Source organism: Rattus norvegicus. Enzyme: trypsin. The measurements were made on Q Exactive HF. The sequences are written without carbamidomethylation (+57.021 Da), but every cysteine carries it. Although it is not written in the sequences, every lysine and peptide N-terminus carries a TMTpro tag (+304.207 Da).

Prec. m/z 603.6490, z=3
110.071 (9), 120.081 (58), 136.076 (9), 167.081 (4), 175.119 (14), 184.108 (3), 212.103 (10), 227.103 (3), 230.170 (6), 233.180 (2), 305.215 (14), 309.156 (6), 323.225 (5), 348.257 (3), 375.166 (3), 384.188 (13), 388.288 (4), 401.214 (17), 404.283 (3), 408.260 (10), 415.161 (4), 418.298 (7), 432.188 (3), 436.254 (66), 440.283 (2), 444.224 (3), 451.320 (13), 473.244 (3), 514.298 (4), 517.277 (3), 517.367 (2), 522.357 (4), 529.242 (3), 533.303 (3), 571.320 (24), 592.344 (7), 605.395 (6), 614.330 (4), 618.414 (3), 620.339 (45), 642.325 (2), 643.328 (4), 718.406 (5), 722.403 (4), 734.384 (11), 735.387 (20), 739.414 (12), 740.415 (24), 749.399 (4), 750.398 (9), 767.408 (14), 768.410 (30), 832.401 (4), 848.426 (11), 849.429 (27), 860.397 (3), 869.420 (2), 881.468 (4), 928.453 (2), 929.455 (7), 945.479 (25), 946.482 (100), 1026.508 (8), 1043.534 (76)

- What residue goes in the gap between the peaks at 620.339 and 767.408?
  Gap of 147.069 observed, consistent with residue mass 147.068 for phenylalanine (F).

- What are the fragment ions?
  175.119 y1
401.214 y3
514.298 y4
571.320 y5
734.384 y6
848.426 y7
945.479 y8
473.244 y8 2+
436.254 b1
533.303 b2
620.339 b3
767.408 b4
384.188 y3-NH3
928.453 y8-NH3
749.399 b4-H2O
408.260 a1
592.344 a3
739.414 a4
184.108 int. PN-CO
212.103 int. PN
227.103 int. PE
309.156 int. PPN
375.166 int. PNY
432.188 int. PNYG
529.242 int. PPNYG
642.325 int. PPNYGL
120.081 F immonium
136.076 Y immonium
305.215 tag ion

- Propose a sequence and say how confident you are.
  MPSFPPNYGLPER
Reliability: confident
Lower-ranked matches: none in contention

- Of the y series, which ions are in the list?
  y1, y3, y4, y5, y6, y7 and y8.